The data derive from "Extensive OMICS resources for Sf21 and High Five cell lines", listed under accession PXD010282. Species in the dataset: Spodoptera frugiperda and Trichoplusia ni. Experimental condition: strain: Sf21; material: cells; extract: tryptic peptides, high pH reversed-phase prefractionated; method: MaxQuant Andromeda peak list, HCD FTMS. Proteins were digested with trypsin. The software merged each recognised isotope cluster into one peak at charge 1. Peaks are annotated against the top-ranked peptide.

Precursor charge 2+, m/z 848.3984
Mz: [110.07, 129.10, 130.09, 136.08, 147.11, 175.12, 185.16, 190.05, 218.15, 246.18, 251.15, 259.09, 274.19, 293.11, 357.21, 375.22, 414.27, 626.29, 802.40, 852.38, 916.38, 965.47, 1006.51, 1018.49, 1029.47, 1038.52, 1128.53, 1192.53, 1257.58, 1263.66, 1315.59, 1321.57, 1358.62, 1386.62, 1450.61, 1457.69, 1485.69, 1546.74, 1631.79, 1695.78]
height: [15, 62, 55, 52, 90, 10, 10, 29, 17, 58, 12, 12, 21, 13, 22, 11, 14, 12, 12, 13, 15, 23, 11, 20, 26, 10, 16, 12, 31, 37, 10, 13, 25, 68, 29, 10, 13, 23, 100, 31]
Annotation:
y1	147.11
y2	246.18
y3	375.22
y8	1006.51
y10	1263.66
b1	190.05
b7	916.38
b8	1029.47
b9	1192.53
b10	1321.57
b11	1450.61
y1-18	129.10
y1-17	130.09
y3-18	357.21
b5-64	626.29
b7-64	852.38
b8-64	965.47
b9-64	1128.53
b10-64	1257.58
b11-64	1386.62
b12-64	1485.69
p	1695.78
int(EE)	259.09
int(YE)	293.11
Y immonium	136.08
Sequence: [Acetyl]-M[Oxidation]QDTRPELYEEVK (very high, 99%)
Molecular formula: C72H114N18O27S
Cleavages seen: 9 of 12
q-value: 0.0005